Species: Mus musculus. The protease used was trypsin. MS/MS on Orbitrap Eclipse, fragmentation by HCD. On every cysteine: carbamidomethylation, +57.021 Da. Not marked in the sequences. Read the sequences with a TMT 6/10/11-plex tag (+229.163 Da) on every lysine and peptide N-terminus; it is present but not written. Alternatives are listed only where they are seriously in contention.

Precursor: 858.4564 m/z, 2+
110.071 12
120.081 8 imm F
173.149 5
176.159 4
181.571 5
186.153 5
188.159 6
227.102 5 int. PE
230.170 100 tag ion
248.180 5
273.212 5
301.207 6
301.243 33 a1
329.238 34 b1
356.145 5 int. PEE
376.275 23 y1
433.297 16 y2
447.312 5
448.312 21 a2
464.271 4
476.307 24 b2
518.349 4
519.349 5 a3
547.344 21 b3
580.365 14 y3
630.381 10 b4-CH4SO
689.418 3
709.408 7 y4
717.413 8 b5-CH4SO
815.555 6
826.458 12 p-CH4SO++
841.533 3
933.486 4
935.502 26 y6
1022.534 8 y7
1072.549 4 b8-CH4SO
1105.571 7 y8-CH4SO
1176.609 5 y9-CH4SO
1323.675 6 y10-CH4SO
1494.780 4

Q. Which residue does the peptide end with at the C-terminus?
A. Lysine, written K.

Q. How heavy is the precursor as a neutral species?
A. 1714.898 Da, the result of (m/z minus 1.00728) times 2.

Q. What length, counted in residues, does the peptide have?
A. Residue count: 11.

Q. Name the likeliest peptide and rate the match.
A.
#1 VFAM[Oxidation]SPEEFGK: almost certain, 99%

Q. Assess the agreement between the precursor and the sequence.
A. Calculated m/z 858.4576 implies an error of -1.4 ppm.

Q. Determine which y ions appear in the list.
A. y1, y2, y3, y4, y6 and y7.